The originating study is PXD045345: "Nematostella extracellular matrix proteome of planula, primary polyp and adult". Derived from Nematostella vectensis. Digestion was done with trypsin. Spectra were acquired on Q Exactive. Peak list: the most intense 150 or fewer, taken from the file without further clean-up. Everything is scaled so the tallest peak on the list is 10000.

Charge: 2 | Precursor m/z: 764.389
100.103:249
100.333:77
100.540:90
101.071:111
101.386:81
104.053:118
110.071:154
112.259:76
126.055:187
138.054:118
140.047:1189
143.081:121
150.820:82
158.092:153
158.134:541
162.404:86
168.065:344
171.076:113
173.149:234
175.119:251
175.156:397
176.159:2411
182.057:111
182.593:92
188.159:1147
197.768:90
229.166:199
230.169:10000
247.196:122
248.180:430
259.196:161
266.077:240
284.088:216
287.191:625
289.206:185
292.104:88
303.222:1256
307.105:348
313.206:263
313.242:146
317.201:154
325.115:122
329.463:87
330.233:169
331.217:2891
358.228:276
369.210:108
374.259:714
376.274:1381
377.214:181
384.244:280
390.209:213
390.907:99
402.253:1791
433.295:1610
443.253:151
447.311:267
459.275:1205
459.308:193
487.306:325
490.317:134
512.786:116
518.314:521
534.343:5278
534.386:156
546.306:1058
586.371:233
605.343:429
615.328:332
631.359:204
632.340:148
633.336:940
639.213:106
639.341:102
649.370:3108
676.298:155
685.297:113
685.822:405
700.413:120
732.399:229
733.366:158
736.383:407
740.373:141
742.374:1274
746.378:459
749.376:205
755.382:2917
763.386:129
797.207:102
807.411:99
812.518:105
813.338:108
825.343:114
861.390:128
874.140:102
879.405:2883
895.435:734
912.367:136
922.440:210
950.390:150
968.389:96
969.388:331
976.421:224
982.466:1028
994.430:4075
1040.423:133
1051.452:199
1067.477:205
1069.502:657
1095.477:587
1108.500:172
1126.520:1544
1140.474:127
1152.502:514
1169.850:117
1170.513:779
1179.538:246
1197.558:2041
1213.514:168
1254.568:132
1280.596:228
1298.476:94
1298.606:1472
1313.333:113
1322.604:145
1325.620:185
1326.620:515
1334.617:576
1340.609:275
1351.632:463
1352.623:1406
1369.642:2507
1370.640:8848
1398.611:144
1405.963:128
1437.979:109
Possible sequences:
1. (tmt)-TAGSSMN(deam)DTGK(tmt) [0.99]
Bonds covered: 9 of 10
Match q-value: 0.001
Measured neutral mass: 1526.763 Da
Residues the ladder does not order: M6-N7
Assigned peaks:
ion	m/z
imm. M	104.05
whole tag	230.17
a(1)+	303.22
b(1)+	331.22
a(2)+	374.26
y(1)+	376.27
b(2)-H2O+	384.24
b(2)+	402.25
y(2)+	433.30
b(3)+	459.28
a(4)+	518.31
y(3)+	534.34
b(4)+	546.31
a(5)+	605.34
b(5)-H2O+	615.33
y(4)-H2O+	631.36
y(4)-NH3+	632.34
b(5)+	633.34
y(4)+	649.37
p-H2O++	755.38
b(7)-H2O+	861.39
b(7)+	879.41
y(6)+	895.44
b(8)-H2O+	976.42
y(7)+	982.47
b(8)+	994.43
a(9)+	1067.48
y(8)+	1069.50
b(9)+	1095.48
y(9)-H2O+	1108.50
y(9)+	1126.52
b(10)+	1152.50
y(10)-H2O+	1179.54
y(10)+	1197.56